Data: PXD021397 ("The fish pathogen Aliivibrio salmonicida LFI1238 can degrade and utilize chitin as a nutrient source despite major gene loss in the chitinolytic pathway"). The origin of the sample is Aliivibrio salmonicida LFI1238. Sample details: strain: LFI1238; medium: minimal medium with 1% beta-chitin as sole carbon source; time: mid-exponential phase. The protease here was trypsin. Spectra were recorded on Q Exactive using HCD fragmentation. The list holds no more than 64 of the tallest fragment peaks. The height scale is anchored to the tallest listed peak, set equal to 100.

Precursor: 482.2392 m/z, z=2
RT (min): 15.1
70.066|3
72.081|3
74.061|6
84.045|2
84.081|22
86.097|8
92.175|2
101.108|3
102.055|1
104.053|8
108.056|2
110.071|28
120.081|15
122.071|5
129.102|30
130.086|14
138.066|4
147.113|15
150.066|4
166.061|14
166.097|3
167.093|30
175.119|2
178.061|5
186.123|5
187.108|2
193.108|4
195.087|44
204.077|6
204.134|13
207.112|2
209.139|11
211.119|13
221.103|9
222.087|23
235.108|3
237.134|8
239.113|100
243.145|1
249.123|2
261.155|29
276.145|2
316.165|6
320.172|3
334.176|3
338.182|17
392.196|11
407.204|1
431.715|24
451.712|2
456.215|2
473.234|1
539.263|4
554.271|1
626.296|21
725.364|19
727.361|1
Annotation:
m/z 147.113: y1 +K
m/z 204.134: y2 +G
m/z 261.155: y3 +G
m/z 392.196: y4 +M
m/z 539.263: y5 +F
m/z 626.296: y6 +S
m/z 725.364: y7 +V
m/z 431.715: y8++ +H
m/z 239.113: b2 +TH
m/z 338.182: b3 +V
m/z 129.102: y1-H2O
m/z 130.086: y1-NH3
m/z 186.123: y2-H2O
m/z 187.108: y2-NH3
m/z 243.145: y3-H2O
m/z 221.103: b2-H2O
m/z 320.172: b3-H2O
m/z 407.204: b4-H2O
m/z 554.271: b5-H2O
m/z 74.061: a1
m/z 211.119: a2
m/z 473.234: precursor-H2O++
m/z 207.112: internal SF-CO
m/z 209.139: internal HV-CO
m/z 235.108: internal SF
m/z 237.134: internal HV
m/z 316.165: internal VSF-H2O
m/z 334.176: internal VSF
m/z 72.081: imm V
m/z 84.081: imm K-NH3
m/z 101.108: imm K
m/z 104.053: imm M
m/z 110.071: imm H
m/z 120.081: imm F
Peptide call: THVSFMGGK (prob. 0.99)
Mods: none
Precursor mass error: -0.6 ppm
Explained intensity: 72%
Bond coverage: 8 of 8
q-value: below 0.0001
Protein match: Thiol:disulfide interchange protein (dsbA, B6ENZ4)
Position in protein: 83-91
Measured neutral mass: 962.464 Da